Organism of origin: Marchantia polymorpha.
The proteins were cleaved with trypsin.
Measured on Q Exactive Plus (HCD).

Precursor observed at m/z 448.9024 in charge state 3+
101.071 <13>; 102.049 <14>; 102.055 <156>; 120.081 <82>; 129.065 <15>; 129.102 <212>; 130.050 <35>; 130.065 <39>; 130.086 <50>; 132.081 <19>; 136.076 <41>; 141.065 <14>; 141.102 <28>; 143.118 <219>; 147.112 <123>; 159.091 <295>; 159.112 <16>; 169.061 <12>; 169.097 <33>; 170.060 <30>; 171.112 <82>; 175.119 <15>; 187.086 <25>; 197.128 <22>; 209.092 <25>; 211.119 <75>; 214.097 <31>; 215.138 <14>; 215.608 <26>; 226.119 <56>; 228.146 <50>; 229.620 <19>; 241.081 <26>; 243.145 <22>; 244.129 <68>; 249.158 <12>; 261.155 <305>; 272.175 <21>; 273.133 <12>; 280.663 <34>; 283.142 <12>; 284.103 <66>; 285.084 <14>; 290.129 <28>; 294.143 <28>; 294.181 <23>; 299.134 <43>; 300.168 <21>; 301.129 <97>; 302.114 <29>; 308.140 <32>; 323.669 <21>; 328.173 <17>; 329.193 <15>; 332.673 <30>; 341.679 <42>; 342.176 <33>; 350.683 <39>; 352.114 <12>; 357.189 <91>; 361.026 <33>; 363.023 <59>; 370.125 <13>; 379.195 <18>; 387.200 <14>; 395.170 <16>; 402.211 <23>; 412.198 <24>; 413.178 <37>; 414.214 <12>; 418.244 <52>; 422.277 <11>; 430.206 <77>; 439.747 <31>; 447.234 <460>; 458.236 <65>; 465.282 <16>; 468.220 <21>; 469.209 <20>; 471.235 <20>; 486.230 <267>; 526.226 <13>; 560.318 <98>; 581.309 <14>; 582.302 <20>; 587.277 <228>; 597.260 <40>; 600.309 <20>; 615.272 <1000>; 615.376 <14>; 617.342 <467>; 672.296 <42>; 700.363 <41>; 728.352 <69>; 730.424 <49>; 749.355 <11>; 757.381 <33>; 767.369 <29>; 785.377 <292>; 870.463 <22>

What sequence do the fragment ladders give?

The precursor is at m/z 448.9024, its charge is 3+, and its neutral mass is 1343.685 Da.

Stepping through the y ions from the C-terminus, beginning from water plus a proton (19.018):
y1 147.112: +128.094 = K
y2 261.155: +114.043 = N
y3 447.234: +186.079 = W
y4 560.318: +113.084 = L/I
y5 617.342: +57.024 = G
y6 730.424: +113.082 = L/I
From: last y ion; to: whole peptide (MH+); difference: 614.27 = unidentified residues

b series, read from the N-terminus, starting from a proton (1.007):
b2 228.146: +227.139 = a gap consistent with A + R, or L/I + N, or Q + V
b3 357.189: +129.043 = E
b4 486.230: +129.041 = E
b5 615.272: +129.042 = E
b6 728.352: +113.080 = L/I
b7 785.377: +57.025 = G

Together the steps give <gap 227.139>EEELGLWNK, with each open stretch written as its mass. Leu and Ile weigh the same, so both are written L.

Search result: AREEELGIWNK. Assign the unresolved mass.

227.139: AR, 227.138 by calculation
The peptide's calculated mass is 1343.683 Da.

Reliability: 0.99
Annotated peaks: b5+ = 615.272, y5+ = 617.342, y3+ = 447.234, y2+ = 261.155, imm(W) = 159.091, b7+ = 785.377, b4+ = 486.230, a5+ = 587.277, int(LG-CO) = 143.118, y1-H2O+ = 129.102, imm(E) = 102.055, y1+ = 147.112, y4+ = 560.318, int(WN) = 301.129, b3+ = 357.189, int(LG) = 171.112, y3-NH3+ = 430.206, b2-NH3+ = 211.119, b6+ = 728.352, y2-NH3+ = 244.129, a4+ = 458.236, y1-NH3+ = 130.086, b2+ = 228.146, y6+ = 730.424, b5-H2O++ = 299.134, a6+ = 700.363, b5-H2O+ = 597.260, y4++ = 280.663, a7+ = 757.381, b5++ = 308.140, b7-H2O+ = 767.369, y3-NH3++ = 215.608, y2-H2O+ = 243.145, b4-H2O+ = 468.220, int(IW) = 300.168, int(IW-CO) = 272.175, int(GIWN) = 471.235, y5-NH3+ = 600.309, a3+ = 329.193, int(IWN) = 414.214, int(WN-CO) = 273.133